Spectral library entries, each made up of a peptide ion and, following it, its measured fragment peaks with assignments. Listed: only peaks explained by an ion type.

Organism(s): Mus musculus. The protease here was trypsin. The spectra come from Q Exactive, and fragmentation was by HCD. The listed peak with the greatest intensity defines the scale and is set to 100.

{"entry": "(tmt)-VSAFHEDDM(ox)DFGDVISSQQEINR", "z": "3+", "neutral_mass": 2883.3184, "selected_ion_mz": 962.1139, "ions": [
  {"Mz": 1346.675, "rel_int": 12, "assignment": "y12 M+1"},
  {"Mz": 1345.667, "rel_int": 9, "assignment": "y12"},
  {"Mz": 1173.621, "rel_int": 11, "assignment": "y10"},
  {"Mz": 1075.556, "rel_int": 18, "assignment": "y9 M+1"},
  {"Mz": 1074.554, "rel_int": 16, "assignment": "y9"},
  {"Mz": 900.477, "rel_int": 10, "assignment": "b6"},
  {"Mz": 874.437, "rel_int": 14, "assignment": "y7"},
  {"Mz": 856.860, "rel_int": 16, "assignment": "b13++ M+1"},
  {"Mz": 856.358, "rel_int": 8, "assignment": "b13++"},
  {"Mz": 771.436, "rel_int": 22, "assignment": "b5"},
  {"Mz": 743.439, "rel_int": 10, "assignment": "a5"},
  {"Mz": 697.300, "rel_int": 20, "assignment": "b10++ M+1"},
  {"Mz": 696.800, "rel_int": 18, "assignment": "b10++"},
  {"Mz": 659.345, "rel_int": 8, "assignment": "y5"},
  {"Mz": 634.375, "rel_int": 100, "assignment": "b4"},
  {"Mz": 606.381, "rel_int": 21, "assignment": "a4"},
  {"Mz": 565.769, "rel_int": 51, "assignment": "b8++"},
  {"Mz": 556.763, "rel_int": 10, "assignment": "b8-H2O++"},
  {"Mz": 531.291, "rel_int": 7, "assignment": "y4"},
  {"Mz": 508.256, "rel_int": 30, "assignment": "b7++"},
  {"Mz": 487.307, "rel_int": 62, "assignment": "b3"},
  {"Mz": 469.298, "rel_int": 7, "assignment": "b3-H2O"},
  {"Mz": 459.313, "rel_int": 19, "assignment": "a3"},
  {"Mz": 450.742, "rel_int": 22, "assignment": "b6++"},
  {"Mz": 416.270, "rel_int": 24, "assignment": "b2"},
  {"Mz": 402.246, "rel_int": 13, "assignment": "y3"},
  {"Mz": 386.221, "rel_int": 27, "assignment": "b5++"},
  {"Mz": 329.239, "rel_int": 20, "assignment": "b1"},
  {"Mz": 301.243, "rel_int": 16, "assignment": "a1"},
  {"Mz": 289.162, "rel_int": 9, "assignment": "y2"},
  {"Mz": 272.135, "rel_int": 8, "assignment": "y2-NH3"},
  {"Mz": 230.170, "rel_int": 86, "assignment": "tag ion"},
  {"Mz": 175.119, "rel_int": 35, "assignment": "y1"},
  {"Mz": 158.092, "rel_int": 10, "assignment": "y1-NH3"},
  {"Mz": 120.081, "rel_int": 16, "assignment": "Imm-F"},
  {"Mz": 110.072, "rel_int": 97, "assignment": "Imm-H"}
]}
Posterior probability: 99%

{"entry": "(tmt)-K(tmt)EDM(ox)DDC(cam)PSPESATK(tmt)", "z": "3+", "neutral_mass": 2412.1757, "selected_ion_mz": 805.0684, "ions": [
  {"Mz": 1205.609, "rel_int": 6, "assignment": "y9"},
  {"Mz": 1144.591, "rel_int": 13, "assignment": "b6-CH4SO"},
  {"Mz": 1045.574, "rel_int": 20, "assignment": "y8"},
  {"Mz": 1029.561, "rel_int": 6, "assignment": "b5-CH4SO"},
  {"Mz": 948.521, "rel_int": 14, "assignment": "y7"},
  {"Mz": 861.489, "rel_int": 74, "assignment": "y6"},
  {"Mz": 843.477, "rel_int": 7, "assignment": "y6-H2O"},
  {"Mz": 831.498, "rel_int": 16, "assignment": "b3"},
  {"Mz": 764.436, "rel_int": 16, "assignment": "y5"},
  {"Mz": 746.425, "rel_int": 6, "assignment": "y5-H2O"},
  {"Mz": 684.812, "rel_int": 7, "assignment": "b7++"},
  {"Mz": 635.393, "rel_int": 70, "assignment": "y4"},
  {"Mz": 617.383, "rel_int": 6, "assignment": "y4-H2O"},
  {"Mz": 604.798, "rel_int": 28, "assignment": "b6++"},
  {"Mz": 587.428, "rel_int": 9, "assignment": "b1"},
  {"Mz": 548.361, "rel_int": 27, "assignment": "y3"},
  {"Mz": 547.284, "rel_int": 11, "assignment": "b5++"},
  {"Mz": 477.324, "rel_int": 53, "assignment": "y2"},
  {"Mz": 431.248, "rel_int": 11, "assignment": "y6++"},
  {"Mz": 422.243, "rel_int": 8, "assignment": "y6-H2O++"},
  {"Mz": 416.253, "rel_int": 100, "assignment": "b3++"},
  {"Mz": 376.276, "rel_int": 46, "assignment": "y1"},
  {"Mz": 358.739, "rel_int": 14, "assignment": "b2++"},
  {"Mz": 314.135, "rel_int": 11, "assignment": "internal SPE"},
  {"Mz": 296.124, "rel_int": 6, "assignment": "internal SPE-H2O"},
  {"Mz": 294.219, "rel_int": 6, "assignment": "b1++"},
  {"Mz": 230.171, "rel_int": 59, "assignment": "tag ion"},
  {"Mz": 227.103, "rel_int": 19, "assignment": "internal PE"},
  {"Mz": 199.108, "rel_int": 20, "assignment": "internal PE-CO"},
  {"Mz": 185.092, "rel_int": 6, "assignment": "internal PS"},
  {"Mz": 167.082, "rel_int": 7, "assignment": "internal PS-H2O"},
  {"Mz": 157.097, "rel_int": 8, "assignment": "internal PS-CO"}
]}
Posterior probability: 99%

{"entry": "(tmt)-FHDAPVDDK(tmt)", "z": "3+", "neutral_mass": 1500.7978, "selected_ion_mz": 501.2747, "ions": [
  {"Mz": 802.451, "rel_int": 4, "assignment": "y5"},
  {"Mz": 705.399, "rel_int": 17, "assignment": "y4"},
  {"Mz": 700.362, "rel_int": 17, "assignment": "b4"},
  {"Mz": 672.366, "rel_int": 2, "assignment": "a4"},
  {"Mz": 629.325, "rel_int": 55, "assignment": "b3"},
  {"Mz": 606.330, "rel_int": 47, "assignment": "y3"},
  {"Mz": 588.316, "rel_int": 2, "assignment": "y3-H2O"},
  {"Mz": 514.298, "rel_int": 17, "assignment": "b2"},
  {"Mz": 491.303, "rel_int": 31, "assignment": "y2"},
  {"Mz": 486.304, "rel_int": 6, "assignment": "a2"},
  {"Mz": 399.210, "rel_int": 3, "assignment": "b5++"},
  {"Mz": 377.239, "rel_int": 29, "assignment": "b1"},
  {"Mz": 376.276, "rel_int": 59, "assignment": "y1"},
  {"Mz": 359.249, "rel_int": 1, "assignment": "y1-NH3"},
  {"Mz": 350.685, "rel_int": 20, "assignment": "b4++"},
  {"Mz": 349.244, "rel_int": 10, "assignment": "a1"},
  {"Mz": 315.166, "rel_int": 100, "assignment": "b3++"},
  {"Mz": 312.155, "rel_int": 5, "assignment": "internal PVD"},
  {"Mz": 306.160, "rel_int": 1, "assignment": "b3-H2O++"},
  {"Mz": 257.653, "rel_int": 46, "assignment": "b2++"},
  {"Mz": 253.093, "rel_int": 2, "assignment": "internal HD"},
  {"Mz": 230.170, "rel_int": 53, "assignment": "tag ion"},
  {"Mz": 197.129, "rel_int": 12, "assignment": "internal PV"},
  {"Mz": 169.134, "rel_int": 51, "assignment": "internal PV-CO"},
  {"Mz": 169.097, "rel_int": 2, "assignment": "internal AP"},
  {"Mz": 110.072, "rel_int": 36, "assignment": "Imm-H"}
]}
Posterior probability: 99%